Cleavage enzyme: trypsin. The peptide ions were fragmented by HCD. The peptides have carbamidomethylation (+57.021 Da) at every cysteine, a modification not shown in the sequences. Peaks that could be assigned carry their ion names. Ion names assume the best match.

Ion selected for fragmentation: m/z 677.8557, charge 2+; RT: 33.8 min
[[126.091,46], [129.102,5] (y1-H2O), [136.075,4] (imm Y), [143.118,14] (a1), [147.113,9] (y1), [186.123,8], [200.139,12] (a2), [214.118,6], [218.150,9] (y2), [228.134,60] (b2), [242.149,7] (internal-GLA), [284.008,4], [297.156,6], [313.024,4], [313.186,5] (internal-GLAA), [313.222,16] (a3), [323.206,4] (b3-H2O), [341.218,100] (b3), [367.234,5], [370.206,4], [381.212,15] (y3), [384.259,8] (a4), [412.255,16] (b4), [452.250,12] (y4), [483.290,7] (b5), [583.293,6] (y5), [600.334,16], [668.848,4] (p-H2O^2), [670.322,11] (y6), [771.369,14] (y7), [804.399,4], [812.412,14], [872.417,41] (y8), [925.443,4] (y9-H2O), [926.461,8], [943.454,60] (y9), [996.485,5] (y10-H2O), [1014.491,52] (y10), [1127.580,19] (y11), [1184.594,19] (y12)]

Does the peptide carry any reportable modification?
The answer is yes: acetylation on the N-terminus.

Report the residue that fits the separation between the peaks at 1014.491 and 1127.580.
Subtraction gives 113.089, which matches the residue mass of leucine or isoleucine (L/I) (113.084).

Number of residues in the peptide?
13 residues long.

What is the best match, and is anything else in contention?
(ac)-KGLAATTSMAYAK (95%)